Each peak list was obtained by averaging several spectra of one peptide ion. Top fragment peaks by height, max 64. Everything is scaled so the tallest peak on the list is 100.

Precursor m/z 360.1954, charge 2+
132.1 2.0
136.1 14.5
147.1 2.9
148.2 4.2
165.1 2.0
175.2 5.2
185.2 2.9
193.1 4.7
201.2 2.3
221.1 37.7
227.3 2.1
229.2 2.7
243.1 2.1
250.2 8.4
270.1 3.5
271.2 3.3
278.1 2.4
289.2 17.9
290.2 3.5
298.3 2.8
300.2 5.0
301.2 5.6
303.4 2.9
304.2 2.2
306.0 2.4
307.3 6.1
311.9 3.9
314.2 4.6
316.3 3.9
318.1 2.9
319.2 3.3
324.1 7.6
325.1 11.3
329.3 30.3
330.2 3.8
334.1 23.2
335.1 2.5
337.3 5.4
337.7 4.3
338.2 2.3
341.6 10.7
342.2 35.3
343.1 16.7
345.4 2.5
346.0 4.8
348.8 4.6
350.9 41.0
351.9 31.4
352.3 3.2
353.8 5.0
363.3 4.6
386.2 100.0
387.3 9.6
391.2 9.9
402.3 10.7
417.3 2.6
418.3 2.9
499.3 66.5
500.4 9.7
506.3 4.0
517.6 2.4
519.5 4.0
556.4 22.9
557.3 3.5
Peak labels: 175.2 y1 +R, 329.3 y3 +PG, 386.2 y4 +G, 499.3 y5 +L, 250.2 y5++, 556.4 y6 +G, 221.1 b2 +YG, 334.1 b3 +L, 391.2 b4 +G, 193.1 a2, 350.9 parent-H2O++, 387.3 y4 13C, 500.4 y5 13C, 557.3 y6 13C
Best match: YGLGPGR (high, 98%)
Monoisotopic mass: 718.3762 Da | Explained intensity: 56% | Bond coverage: 5 of 6 | Protein's organism: Schizosaccharomyces pombe | Stretches of unproven order: P5-G6

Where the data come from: The sample originates from Schizosaccharomyces pombe. The experiment used CID for fragmentation. Fragments were measured at unit resolution, so match them within 0.5 m/z.